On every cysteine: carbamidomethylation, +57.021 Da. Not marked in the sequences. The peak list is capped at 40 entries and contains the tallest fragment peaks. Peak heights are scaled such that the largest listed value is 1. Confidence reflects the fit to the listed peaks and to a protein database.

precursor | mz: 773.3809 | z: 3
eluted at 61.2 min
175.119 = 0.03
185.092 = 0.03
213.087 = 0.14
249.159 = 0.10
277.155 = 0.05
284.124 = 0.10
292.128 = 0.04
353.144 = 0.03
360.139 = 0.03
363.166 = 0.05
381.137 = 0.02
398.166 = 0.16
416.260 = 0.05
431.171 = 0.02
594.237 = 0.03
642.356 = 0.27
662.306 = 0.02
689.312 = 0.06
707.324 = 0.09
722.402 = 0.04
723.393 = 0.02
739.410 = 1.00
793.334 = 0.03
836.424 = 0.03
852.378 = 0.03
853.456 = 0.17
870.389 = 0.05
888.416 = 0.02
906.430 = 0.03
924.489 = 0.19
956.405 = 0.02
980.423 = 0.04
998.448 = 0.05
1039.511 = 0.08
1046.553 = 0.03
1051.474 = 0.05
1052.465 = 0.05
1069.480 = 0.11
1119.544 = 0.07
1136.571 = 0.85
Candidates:
- LYTEEAYQALPDANPPEIQR	99%
Mass error: -0.8 ppm
Share of listed intensity explained: 92%
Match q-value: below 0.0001
Organism: Sordaria macrospora
Observed mass: 2317.121 Da
Labelled peaks:
m/z 175.119: y1
m/z 416.260: y3
m/z 642.356: y5
m/z 739.410: y6
m/z 853.456: y7
m/z 924.489: y8
m/z 1039.511: y9
m/z 1136.571: y10
m/z 277.155: b2
m/z 707.324: b6
m/z 870.389: b7
m/z 998.448: b8
m/z 1069.480: b9
m/z 836.424: y7-NH3
m/z 1119.544: y10-NH3
m/z 689.312: b6-H2O
m/z 852.378: b7-H2O
m/z 1051.474: b9-H2O
m/z 1052.465: b9-NH3
m/z 249.159: a2
m/z 185.092: int PD-CO
m/z 213.087: int PD
m/z 284.124: int PDA
m/z 292.128: int YQ
m/z 360.139: int TEE
m/z 363.166: int AYQ
m/z 398.166: int PDAN

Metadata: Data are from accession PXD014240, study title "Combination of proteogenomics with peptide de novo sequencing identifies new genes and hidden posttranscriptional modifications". Sample from Sordaria macrospora. Conditions of this sample: strain: R19027 (wild type); genotype: wild type; genome: PRJNA391581; material: mycelium; time: 7 days; medium: BMM liquid medium; method: trypsin digestion, pH 8. Peptides were generated by digestion with trypsin.